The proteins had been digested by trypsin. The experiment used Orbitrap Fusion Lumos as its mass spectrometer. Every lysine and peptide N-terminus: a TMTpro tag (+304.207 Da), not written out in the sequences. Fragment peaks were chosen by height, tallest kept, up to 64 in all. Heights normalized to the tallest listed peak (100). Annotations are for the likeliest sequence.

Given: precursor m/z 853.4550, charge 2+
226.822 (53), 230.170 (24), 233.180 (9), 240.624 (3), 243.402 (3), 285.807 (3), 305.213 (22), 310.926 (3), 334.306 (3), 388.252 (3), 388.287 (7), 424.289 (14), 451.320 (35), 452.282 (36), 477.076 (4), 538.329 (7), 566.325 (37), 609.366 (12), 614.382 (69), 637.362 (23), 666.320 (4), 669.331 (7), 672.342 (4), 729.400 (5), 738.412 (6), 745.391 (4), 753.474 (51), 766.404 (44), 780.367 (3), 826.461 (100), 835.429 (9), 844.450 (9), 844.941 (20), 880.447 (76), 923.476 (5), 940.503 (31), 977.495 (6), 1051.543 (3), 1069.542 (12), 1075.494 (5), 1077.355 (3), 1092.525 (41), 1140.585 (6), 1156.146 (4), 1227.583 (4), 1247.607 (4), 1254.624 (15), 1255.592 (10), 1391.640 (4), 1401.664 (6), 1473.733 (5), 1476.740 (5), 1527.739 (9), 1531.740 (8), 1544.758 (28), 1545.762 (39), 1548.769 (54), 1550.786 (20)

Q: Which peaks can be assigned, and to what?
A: 305.213: whole tag, 424.289: a1, 451.320: y1, 452.282: b1, 538.329: a2, 566.325: b2, 609.366: a3, 614.382: y2, 637.362: b3, 738.412: a4, 766.404: b4, 826.461: y4, 844.450: precursor-H2O++, 844.941: precursor-NH3++, 880.447: b5, 923.476: y5-NH3, 940.503: y5, 977.495: b6, 1051.543: y6-H2O, 1069.542: y6, 1075.494: b7-NH3, 1092.525: b7, 1140.585: y7, 1254.624: y8, 1255.592: b8

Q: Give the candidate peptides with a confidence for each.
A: {"FNAENPDYK": "99%"}

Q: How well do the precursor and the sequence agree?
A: Against the calculated m/z of 853.4557, the error is -0.8 ppm.